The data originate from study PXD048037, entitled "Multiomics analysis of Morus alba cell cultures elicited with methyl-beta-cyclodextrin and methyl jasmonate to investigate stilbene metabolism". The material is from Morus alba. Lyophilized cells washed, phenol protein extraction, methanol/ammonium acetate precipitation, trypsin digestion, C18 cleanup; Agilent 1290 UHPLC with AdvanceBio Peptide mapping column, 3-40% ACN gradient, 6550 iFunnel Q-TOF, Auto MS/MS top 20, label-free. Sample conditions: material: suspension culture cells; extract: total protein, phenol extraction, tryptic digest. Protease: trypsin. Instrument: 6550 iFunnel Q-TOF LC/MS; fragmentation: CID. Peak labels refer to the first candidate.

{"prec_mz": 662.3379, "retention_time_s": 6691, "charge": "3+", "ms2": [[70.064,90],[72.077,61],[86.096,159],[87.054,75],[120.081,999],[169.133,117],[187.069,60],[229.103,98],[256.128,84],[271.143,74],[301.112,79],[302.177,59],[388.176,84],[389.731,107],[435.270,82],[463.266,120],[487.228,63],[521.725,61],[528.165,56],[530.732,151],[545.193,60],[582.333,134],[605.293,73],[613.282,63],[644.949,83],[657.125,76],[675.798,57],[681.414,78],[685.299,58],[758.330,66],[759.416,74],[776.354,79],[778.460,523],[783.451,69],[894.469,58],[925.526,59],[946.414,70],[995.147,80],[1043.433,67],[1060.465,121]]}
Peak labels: 435.270: y3 +FIR, 582.333: y4 +F, 681.414: y5 +V, 778.460: y6 +P, 389.731: y6^2, 925.526: y7 +F, 463.266: y7^2, 187.069: b2 +EG, 301.112: b3 +N, 946.414: b9, 1060.465: b10 +N, 545.193: b5-H2O, 758.330: b7-NH3, 1043.433: b10-NH3, 70.064: imm. P, 86.096: imm. L/I, 87.054: imm. N, 120.081: imm. F
Interpretation: EGNFDIVGNNFPVFFIR
ID confidence: 0.65
Could also be: EGNFDLVGNNFPVFFIR - 0.30
The sequence fits with Ile and with Leu.
Neutral mass: 1983.992 Da